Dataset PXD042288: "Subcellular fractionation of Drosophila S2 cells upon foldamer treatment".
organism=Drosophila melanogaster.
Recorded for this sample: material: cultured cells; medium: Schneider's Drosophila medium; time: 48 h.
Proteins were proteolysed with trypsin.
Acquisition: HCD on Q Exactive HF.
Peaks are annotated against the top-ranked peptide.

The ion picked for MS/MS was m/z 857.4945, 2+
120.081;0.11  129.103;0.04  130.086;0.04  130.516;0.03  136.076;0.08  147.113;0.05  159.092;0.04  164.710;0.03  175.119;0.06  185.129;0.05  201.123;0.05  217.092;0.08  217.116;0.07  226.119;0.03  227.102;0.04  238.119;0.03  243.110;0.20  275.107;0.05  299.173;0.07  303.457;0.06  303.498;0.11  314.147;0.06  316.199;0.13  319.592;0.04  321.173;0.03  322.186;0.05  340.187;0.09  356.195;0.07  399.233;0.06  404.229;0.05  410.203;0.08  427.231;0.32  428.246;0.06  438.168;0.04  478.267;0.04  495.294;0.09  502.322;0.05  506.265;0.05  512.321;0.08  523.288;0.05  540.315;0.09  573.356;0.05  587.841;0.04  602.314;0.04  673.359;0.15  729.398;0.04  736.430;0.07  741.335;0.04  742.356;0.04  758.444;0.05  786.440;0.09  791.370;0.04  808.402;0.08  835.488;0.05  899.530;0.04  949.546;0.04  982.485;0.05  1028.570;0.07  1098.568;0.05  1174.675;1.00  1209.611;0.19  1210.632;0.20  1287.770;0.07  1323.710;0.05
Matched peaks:
ion	m/z
y1	147.113
y4	502.322
y5	573.356
y6	736.430
y7	835.488
y10	1174.675
y10++	587.841
y11	1287.770
b2	185.129
b3	299.173
b4	427.231
b5	540.315
y1-H2O	129.103
y1-NH3	130.086
b4-NH3	410.203
b5-NH3	523.288
a4	399.233
a5	512.321
internal-ANQ	314.147
internal-IPE	340.187
internal-NQI	356.195
internal-PEIVYA	673.359
Imm-Y	136.076
Best candidate: LANQIPEIVYALLEK
Confidence in the match: 99%
Molecular formula: C80H132N18O23 | Theoretical neutral mass: 1712.9713 Da | Precursor error: +1.9 ppm | Bond coverage: 9 of 14 | Protein: FAM172 family protein homolog CG10038 (CG10038, Q95RN0) | Taxon: Drosophila melanogaster | Neutral mass: 1712.974 Da | Order not shown by the fragments: L1-A2, P6-I8, L12-E14